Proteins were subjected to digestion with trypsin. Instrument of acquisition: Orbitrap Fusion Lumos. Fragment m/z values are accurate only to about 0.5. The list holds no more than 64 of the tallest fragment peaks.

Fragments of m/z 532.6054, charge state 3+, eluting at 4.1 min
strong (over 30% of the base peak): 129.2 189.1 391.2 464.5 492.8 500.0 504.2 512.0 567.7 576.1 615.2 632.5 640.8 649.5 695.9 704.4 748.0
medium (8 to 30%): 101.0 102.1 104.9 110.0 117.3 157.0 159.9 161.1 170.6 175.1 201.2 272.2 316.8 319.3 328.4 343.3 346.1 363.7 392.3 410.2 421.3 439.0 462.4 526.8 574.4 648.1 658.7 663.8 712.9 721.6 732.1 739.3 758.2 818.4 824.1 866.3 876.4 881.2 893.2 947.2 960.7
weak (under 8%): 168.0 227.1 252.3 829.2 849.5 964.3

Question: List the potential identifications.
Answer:
1. TSQEKEFNKLSER: 99%

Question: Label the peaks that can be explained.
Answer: 175.1 = y1 | 391.2 = y3 | 504.2 = y4 | 632.5 = y5 | 316.8 = y5^2 | 512.0 = y8^2 | 576.1 = y9^2 | 640.8 = y10^2 | 704.4 = y11^2 | 748.0 = y12^2 | 189.1 = b2 | 574.4 = b5 | 964.3 = b8 | 343.3 = b6-H2O^2 | 161.1 = a2 | 526.8 = prec-H2O^3 | 392.3 = y3 13C

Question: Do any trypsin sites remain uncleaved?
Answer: Missed cleavages: 2; C-terminal to K5 and K9.